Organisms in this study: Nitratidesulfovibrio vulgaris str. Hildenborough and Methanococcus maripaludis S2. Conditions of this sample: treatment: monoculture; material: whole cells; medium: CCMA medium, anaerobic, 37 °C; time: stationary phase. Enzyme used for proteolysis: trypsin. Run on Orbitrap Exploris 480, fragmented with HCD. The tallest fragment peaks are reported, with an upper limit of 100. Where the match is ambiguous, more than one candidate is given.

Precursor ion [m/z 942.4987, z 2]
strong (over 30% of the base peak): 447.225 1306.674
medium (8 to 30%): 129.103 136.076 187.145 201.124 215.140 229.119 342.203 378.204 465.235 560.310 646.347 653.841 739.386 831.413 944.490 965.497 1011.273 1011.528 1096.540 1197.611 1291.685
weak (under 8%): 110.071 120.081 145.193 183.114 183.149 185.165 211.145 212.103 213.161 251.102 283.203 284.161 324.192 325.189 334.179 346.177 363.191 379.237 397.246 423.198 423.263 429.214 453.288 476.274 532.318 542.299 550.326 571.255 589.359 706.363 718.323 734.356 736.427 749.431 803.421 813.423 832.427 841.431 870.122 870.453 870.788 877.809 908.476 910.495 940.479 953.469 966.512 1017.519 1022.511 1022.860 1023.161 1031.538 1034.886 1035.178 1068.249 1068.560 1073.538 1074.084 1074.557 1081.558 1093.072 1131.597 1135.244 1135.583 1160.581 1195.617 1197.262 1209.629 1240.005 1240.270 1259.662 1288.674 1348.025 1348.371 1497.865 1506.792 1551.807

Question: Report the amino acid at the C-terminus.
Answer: It is lysine (K).

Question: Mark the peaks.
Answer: 363.191 y3 +ESK; 476.274 y4 +I; 589.359 y5 +L; 736.427 y6 +F; 908.476 y8 +GD; 965.497 y9 +G; 1096.540 y10 +M; 1209.629 y11 +I; 1306.674 y12 +P; 653.841 y12^2+; 1506.792 y14 +SI; 215.140 b2 +TL; 378.204 b3 +Y; 465.235 b4 +S; 129.103 y1-18; 1288.674 y12-18; 447.225 b4-18; 560.310 b5-18; 187.145 a2; 183.114 int. SI-18; 183.149 int. IP-28; 201.124 int. SI; 211.145 int. IP; 251.102 int. YS; 571.255 int. PIMGGD; 120.081 immonium F; 136.076 immonium Y

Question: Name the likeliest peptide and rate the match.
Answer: TLYSIPIMGGDFLIESK
Est. probability: 0.99

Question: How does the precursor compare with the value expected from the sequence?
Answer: A theoretical m/z of 942.4948 puts the error at +4.1 ppm.

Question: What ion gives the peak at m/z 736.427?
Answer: What appears at m/z 736.427 is y6, namely the last 6 residues (FLIESK), charge 1+.

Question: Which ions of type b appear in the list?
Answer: b2, b3 and b4.